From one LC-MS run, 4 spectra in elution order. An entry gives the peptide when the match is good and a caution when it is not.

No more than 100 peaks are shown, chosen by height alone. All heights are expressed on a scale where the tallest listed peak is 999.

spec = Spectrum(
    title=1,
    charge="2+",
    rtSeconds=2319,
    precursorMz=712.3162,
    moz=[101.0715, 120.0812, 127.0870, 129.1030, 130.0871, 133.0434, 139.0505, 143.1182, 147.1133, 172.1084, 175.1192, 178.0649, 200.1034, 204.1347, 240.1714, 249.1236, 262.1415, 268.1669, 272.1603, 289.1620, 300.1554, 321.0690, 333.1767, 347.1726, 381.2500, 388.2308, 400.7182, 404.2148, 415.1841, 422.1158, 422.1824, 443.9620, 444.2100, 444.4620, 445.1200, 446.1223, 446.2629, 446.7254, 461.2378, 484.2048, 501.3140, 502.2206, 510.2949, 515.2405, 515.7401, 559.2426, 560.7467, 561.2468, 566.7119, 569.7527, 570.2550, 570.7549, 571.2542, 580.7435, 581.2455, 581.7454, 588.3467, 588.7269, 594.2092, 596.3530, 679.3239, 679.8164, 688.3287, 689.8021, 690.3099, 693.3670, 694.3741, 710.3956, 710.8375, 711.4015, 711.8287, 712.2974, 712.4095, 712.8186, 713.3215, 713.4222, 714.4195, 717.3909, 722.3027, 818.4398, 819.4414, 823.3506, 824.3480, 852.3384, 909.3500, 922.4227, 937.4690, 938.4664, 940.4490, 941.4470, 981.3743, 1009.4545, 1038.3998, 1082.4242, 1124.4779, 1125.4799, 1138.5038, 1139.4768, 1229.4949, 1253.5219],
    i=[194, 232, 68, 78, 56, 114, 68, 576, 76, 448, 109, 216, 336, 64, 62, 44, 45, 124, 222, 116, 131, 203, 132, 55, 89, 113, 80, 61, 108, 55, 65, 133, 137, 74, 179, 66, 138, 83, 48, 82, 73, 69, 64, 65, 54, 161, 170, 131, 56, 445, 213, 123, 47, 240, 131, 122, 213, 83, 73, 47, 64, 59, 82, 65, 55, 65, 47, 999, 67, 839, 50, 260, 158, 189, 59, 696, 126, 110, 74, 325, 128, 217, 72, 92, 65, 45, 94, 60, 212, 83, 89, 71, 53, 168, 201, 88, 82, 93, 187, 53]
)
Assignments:
y1	175.1192
y3	422.1824
y4	559.2426
y5	722.3027
y6	823.3506
y7	922.4227
y8	1009.4545
y9	1124.4779
y10	1253.5219
b2	300.1554
b3	415.1841
b4	502.2206
b4-H2O	484.2048
a1	143.1182
a2	272.1603
immonium C(cam)	133.0434
y6 M+1	824.3480
y9 M+1	1125.4799
Assignment: [Carbamidomethyl]-LEDSVTYHC[Carbamidomethyl]SR [favoured, 80%]
Measured neutral mass: 1422.618 Da

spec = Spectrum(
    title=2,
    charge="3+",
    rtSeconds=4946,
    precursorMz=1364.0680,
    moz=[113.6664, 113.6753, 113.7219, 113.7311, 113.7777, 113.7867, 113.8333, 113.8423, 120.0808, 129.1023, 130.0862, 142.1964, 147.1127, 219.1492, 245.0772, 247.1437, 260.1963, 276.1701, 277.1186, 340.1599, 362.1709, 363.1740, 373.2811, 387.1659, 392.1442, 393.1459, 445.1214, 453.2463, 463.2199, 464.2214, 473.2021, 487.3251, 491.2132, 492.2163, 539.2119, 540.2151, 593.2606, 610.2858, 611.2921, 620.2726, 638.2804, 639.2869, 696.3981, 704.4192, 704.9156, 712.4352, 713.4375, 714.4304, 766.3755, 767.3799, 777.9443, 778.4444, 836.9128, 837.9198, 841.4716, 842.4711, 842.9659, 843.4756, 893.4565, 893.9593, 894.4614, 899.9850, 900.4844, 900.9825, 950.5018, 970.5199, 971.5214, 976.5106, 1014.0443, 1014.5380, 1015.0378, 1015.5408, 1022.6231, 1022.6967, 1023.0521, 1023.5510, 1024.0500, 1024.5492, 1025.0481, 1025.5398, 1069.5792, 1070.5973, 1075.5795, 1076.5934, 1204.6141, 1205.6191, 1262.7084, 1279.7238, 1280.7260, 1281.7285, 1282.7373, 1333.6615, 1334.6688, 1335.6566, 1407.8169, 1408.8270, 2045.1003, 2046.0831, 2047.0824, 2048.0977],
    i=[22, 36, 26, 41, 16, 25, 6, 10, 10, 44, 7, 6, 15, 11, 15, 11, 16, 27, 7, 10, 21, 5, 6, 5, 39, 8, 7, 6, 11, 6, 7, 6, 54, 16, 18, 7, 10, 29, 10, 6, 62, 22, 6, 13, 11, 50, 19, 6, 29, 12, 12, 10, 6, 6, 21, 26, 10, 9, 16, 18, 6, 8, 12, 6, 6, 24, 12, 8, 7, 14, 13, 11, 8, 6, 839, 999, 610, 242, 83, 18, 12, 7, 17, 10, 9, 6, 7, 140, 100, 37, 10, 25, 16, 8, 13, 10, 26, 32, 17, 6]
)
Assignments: no assignments
Assignment: none found
Measured neutral mass: 4089.182 Da

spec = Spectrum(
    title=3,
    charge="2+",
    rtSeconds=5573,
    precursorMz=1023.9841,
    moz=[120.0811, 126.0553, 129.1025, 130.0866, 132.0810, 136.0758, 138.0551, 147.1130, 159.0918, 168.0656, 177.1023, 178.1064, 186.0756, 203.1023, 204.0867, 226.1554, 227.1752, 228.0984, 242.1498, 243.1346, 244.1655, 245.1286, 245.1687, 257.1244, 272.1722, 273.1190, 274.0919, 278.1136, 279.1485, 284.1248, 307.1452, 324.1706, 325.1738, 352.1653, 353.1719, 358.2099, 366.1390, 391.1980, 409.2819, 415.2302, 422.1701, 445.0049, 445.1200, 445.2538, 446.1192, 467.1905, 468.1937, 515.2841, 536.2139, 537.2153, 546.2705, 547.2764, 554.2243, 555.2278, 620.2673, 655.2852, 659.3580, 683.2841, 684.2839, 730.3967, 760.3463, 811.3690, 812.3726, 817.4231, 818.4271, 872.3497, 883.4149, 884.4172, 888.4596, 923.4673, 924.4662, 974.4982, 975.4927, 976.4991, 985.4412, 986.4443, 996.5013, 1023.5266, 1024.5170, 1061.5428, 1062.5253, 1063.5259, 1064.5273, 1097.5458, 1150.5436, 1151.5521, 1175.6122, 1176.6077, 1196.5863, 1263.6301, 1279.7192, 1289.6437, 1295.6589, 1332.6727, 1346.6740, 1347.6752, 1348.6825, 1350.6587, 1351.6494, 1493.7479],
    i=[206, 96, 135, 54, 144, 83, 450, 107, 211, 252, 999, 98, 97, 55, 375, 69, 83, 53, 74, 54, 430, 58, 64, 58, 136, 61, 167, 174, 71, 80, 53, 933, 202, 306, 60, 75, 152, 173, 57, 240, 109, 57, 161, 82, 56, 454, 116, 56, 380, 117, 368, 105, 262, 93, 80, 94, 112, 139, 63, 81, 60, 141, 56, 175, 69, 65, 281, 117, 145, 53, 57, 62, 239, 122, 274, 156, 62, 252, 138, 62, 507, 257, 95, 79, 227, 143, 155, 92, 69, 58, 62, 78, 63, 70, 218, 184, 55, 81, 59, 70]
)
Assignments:
y1	147.1130
y2	244.1655
y3	358.2099
y4	415.2302
y5	546.2705
y6	659.3580
y7	730.3967
y8	817.4231
y9	888.4596
y10	975.4927
y11	1062.5253
y12	1175.6122
y13	1289.6437
y14	1346.6740
y15	1493.7479
b2	352.1653
b3	467.1905
b4	554.2243
b7	872.3497
b8	985.4412
y1-H2O	129.1025
y1-NH3	130.0866
y2-H2O	226.1554
b4-H2O	536.2139
b5-H2O	683.2841
a1	177.1023
a2	324.1706
immonium F	120.0811
a1 M+1	178.1064
y2 M+1	245.1687
a2 M+1	325.1738
b2 M+1	353.1719
b3 M+1	468.1937
b4-H2O M+1	537.2153
y5 M+1	547.2764
b4 M+1	555.2278
b5-H2O M+1	684.2839
y8 M+1	818.4271
y10 M+1	976.4991
b8 M+1	986.4443
y11 M+1	1063.5259
y11 M+2	1064.5273
y12 M+1	1176.6077
y14 M+1	1347.6752
y14 M+2	1348.6825
Assignment: [Carbamidomethyl]-FFDSFGNLSSASAIMGNPK [favoured, 75%]
Measured neutral mass: 2045.954 Da

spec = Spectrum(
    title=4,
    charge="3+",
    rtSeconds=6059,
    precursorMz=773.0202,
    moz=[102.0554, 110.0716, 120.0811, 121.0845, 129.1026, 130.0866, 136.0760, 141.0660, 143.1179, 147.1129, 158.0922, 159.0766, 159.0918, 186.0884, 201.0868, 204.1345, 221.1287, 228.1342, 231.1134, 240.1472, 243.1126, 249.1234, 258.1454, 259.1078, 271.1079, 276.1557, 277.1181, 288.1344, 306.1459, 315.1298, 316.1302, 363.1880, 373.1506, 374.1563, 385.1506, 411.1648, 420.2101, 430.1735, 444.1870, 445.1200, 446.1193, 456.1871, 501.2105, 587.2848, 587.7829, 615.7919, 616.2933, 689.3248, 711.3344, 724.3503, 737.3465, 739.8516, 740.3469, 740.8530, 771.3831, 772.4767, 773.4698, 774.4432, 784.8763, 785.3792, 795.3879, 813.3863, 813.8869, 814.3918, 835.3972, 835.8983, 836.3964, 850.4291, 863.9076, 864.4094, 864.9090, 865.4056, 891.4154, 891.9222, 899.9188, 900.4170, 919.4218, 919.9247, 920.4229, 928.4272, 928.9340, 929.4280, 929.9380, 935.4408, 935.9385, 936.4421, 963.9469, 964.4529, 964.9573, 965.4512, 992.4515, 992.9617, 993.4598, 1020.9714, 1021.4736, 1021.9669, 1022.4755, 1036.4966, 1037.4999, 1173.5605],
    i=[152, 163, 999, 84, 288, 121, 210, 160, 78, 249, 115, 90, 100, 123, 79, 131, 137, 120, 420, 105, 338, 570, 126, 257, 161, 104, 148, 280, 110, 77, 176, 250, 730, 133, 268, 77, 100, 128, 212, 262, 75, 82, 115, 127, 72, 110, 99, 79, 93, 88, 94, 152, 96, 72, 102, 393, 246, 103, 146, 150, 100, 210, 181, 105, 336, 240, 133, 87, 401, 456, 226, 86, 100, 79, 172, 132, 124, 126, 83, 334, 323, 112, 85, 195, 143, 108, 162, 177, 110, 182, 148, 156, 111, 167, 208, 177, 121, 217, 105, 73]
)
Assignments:
y1	147.1129
y2	276.1557
y3	363.1880
y6	737.3465
y7	850.4291
y8	965.4512
y9	1036.4966
y10++	615.7919
y11++	689.3248
y12++	739.8516
y13++	813.3863
y14++	863.9076
y15++	928.4272
y16++	963.9469
y17++	1020.9714
b2	277.1181
y1-H2O	129.1026
y1-NH3	130.0866
y2-H2O	258.1454
y15-H2O++	919.4218
b2-H2O	259.1078
b3-H2O	373.1506
b4-H2O	444.1870
a1	102.0554
a2	249.1234
int. NA-CO	158.0922
int. NA	186.0884
int. AE	201.0868
int. NAE	315.1298
immonium H	110.0716
immonium F	120.0811
immonium F M+1	121.0845
b3-H2O M+1	374.1563
y10++ M+1	616.2933
y12++ M+1	740.3469
y12++ M+2	740.8530
y13++ M+1	813.8869
y13++ M+2	814.3918
y14++ M+1	864.4094
y14++ M+2	864.9090
y14++ M+3	865.4056
y15-H2O++ M+1	919.9247
y15-H2O++ M+2	920.4229
y15++ M+1	928.9340
y15++ M+2	929.4280
y15++ M+3	929.9380
y16++ M+1	964.4529
y16++ M+2	964.9573
y17++ M+1	1021.4736
y17++ M+2	1021.9669
y17++ M+3	1022.4755
y9 M+1	1037.4999
Assignment: EFNAETFTFH[Carbamidomethyl]ADIC[Carbamidomethyl]TLSEK [favoured, 65%]; EFNAE[Carbamidomethyl]TFTFHADIC[Carbamidomethyl]TLSEK [outside chance, 10%]
Measured neutral mass: 2316.039 Da

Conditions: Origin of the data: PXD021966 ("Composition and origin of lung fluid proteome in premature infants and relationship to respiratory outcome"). Taxonomy: Homo sapiens. Sample details: material: blood plasma; clinical group: intubated premature infant with lung injury. The protease here was trypsin. Instrument: Q Exactive, HCD.